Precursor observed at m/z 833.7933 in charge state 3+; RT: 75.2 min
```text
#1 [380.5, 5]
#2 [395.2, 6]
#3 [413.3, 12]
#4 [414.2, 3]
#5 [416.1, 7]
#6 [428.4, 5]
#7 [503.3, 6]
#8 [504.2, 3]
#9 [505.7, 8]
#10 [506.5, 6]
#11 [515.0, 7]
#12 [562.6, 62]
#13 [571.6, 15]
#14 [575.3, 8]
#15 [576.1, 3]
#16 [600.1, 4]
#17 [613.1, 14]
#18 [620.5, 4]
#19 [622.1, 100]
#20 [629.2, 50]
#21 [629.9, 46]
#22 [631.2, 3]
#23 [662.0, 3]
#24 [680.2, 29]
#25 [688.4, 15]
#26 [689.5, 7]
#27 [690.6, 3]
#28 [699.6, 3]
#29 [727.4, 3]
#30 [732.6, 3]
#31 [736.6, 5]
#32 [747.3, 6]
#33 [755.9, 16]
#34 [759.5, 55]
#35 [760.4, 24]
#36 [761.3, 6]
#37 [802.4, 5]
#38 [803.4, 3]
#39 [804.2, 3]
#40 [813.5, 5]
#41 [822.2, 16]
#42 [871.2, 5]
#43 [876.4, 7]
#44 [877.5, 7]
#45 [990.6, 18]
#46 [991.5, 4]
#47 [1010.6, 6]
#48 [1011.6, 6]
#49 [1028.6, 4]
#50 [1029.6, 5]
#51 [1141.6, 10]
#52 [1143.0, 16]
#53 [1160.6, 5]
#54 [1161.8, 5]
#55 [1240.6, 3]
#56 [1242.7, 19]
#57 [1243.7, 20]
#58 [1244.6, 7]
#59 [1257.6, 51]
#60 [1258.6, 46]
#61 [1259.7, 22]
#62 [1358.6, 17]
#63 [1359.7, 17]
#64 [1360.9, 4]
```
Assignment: (+229.16)-VVFIAAPTITPGLNEDESLQR (firm)
PTMs: a TMT 6/10/11-plex tag on the N-terminus | Elemental formula: C109[13C]4H184N27[15N]O35 | Mass error: -0.1 ppm | Explained intensity: 62% | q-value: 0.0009 | Protein match: Peripheral plasma membrane protein CASK (CASK, O14936) | Specificity: one end was not made by the enzyme | Order taken from the database: V1-V2, A6-T8, G12-L13, D16-E17, L19-R21
Fragment matches: {"y3": 416.1, "b2": 428.4, "y4": 503.3, "b9²⁺ or y10-H2O²⁺": 571.6, "b3": 575.3, "b3 13C": 576.1, "b10-H2O²⁺": 613.1, "b10²⁺": 622.1, "y11²⁺": 629.2, "y12²⁺": 680.2, "b4": 688.4, "b4 13C": 689.5, "y13²⁺": 736.6, "y6": 747.3, "b13²⁺": 755.9, "b5": 759.5, "b5 13C": 760.4, "y16²⁺": 871.2, "y7": 876.4, "b8-H2O": 1010.6, "b8": 1028.6, "b9": 1141.6, "y10": 1160.6, "b10": 1242.7, "y11": 1257.6, "y11 13C": 1258.6, "y12": 1358.6, "y12 13C": 1359.7}

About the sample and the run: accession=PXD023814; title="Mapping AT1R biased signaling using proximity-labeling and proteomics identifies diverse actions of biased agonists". Origin (species): Homo sapiens. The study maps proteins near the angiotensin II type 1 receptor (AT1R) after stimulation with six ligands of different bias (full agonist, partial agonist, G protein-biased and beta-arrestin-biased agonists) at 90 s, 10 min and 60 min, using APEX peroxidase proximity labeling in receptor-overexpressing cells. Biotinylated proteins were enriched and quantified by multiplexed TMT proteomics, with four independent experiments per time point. Experimental condition: material: cells (streptavidin-enriched proximity-labeled proteins); genotype: doxycycline-inducible AT1R-APEX overexpression; extract: biotin-streptavidin enrichment; method: TMT multiplexed labeling, Orbitrap. The protease here was trypsin. MS/MS fragmentation: CID. Low-resolution MS/MS; allow 0.5 m/z on fragment masses.